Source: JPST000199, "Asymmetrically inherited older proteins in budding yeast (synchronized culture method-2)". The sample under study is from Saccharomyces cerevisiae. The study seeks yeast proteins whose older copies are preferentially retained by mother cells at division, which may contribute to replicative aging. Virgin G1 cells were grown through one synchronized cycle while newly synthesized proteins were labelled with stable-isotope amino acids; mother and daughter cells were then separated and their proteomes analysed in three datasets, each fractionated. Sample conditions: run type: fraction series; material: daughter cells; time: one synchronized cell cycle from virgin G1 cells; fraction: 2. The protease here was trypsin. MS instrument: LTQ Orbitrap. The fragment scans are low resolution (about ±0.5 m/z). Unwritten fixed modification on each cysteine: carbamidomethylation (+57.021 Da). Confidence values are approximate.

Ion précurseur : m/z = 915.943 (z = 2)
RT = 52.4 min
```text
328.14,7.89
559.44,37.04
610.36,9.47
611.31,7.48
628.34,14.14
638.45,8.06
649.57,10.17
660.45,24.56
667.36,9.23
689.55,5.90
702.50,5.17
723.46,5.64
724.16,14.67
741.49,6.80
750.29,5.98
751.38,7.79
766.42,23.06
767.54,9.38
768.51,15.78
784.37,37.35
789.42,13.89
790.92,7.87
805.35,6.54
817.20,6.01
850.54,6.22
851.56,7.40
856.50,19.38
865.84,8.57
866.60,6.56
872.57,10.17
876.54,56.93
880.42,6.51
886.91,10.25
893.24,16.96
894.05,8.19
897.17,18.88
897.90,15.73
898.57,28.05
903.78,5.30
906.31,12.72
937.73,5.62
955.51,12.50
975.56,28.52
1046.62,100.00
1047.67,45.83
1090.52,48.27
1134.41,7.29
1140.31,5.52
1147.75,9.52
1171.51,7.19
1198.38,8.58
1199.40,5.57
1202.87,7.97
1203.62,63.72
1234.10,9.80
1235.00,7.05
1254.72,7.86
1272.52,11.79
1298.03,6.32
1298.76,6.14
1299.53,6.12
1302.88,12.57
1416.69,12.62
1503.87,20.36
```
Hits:
1. MPVSNVIDVSETPEGEK: firm
PTMs: none; Explained intensity: 44%; Cleavages seen: 11 of 16; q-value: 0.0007; Protein match: Replication factor C subunit 1 (RFC1, P38630); Species: Saccharomyces cerevisiae; Neutral mass: 1829.871 Da; Stretches of unproven order: P2-V3, P13-K17
Peak identities: 559.44 = y5; 660.45 = y6 +T; 789.42 = y7 +E; 876.54 = y8 +S; 975.56 = y9 +V; 1090.52 = y10 +D; 1203.62 = y11 +I; 1302.88 = y12 +V; 1416.69 = y13 +N; 1503.87 = y14 +S; 850.54 = y16^2 +PV; 328.14 = b3 +MPV; 628.34 = b6 +SNV; 741.49 = b7 +I; 856.50 = b8 +D; 955.51 = b9 +V; 1171.51 = b11 +SE; 1272.52 = b12 +T; 610.36 = b6-H2O; 723.46 = b7-H2O; 937.73 = b9-H2O; 1254.72 = b12-H2O